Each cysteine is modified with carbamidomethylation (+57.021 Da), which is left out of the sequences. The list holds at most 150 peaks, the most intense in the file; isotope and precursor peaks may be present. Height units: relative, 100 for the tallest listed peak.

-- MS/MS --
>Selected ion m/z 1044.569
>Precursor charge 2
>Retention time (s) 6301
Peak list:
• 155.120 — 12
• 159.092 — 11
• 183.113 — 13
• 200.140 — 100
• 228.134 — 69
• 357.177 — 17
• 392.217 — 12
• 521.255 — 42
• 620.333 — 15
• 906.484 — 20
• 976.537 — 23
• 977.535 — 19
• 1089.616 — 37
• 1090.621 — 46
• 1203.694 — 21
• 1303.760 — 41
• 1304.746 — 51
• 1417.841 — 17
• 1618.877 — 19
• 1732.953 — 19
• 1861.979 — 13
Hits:
1) NIENGGSLTILATALVETGSK - 0.90
Mods: none
Formula: C89H154N24O33
Theoretical neutral mass: 2087.1110 Da
Explained intensity: 68%
Cleavages seen: 8 of 20
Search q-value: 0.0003
Order taken from the database: N1-I2, N4-L8, T9-I10, A12-L15, T18-K21
Peak identities: {"392.22": "y4", "521.26": "y5", "620.33": "y6", "976.54": "y10", "1089.62": "y11", "1303.76": "y13", "228.13": "b2", "357.18": "b3", "200.14": "a2", "977.54": "y10 M+1", "1090.62": "y11 M+1"}

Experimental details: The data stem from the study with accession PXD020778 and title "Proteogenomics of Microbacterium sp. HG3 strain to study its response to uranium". Organism of origin: Microbacterium sp. Sample conditions: strain: HG3. Digestion protease: trypsin. Which instrument? Q Exactive HF.